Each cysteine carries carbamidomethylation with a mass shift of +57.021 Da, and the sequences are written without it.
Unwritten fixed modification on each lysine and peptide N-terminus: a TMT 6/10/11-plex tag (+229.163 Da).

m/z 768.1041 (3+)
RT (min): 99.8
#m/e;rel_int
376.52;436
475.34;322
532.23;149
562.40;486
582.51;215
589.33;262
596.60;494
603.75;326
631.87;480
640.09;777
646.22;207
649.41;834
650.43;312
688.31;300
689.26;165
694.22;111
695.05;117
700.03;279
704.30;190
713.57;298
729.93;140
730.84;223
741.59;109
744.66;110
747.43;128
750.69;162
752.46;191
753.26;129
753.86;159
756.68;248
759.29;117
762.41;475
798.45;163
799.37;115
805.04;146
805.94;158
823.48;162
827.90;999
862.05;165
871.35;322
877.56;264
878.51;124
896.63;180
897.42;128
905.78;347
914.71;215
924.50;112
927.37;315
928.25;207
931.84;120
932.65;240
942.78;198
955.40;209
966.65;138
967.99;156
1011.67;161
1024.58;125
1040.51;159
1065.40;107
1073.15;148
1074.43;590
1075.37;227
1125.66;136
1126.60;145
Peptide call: KLTTCQ[Deamidated]SFDLSSVK
Assignment confidence: 80%
Observed mass: 2301.290 Da
Annotation: y2 (475.34), y3 (562.40), b6++ (596.60), b7++ (640.09), y4 (649.41), y4 M+1 (650.43), b8++ (713.57), b10++ (827.90), b11++ (871.35), y6 (877.56), y6 M+1 (878.51), b12++ (914.71), y7 (1024.58)

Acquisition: The sample was obtained from Paratrimastix pyriformis. Experimental condition: material: cells; tmt channels: differential centrifugation subcellular fractions (LOPIT). Protease used: trypsin. MS/MS on Orbitrap Fusion, fragmentation by CID. Fragment tolerance: 0.5 m/z.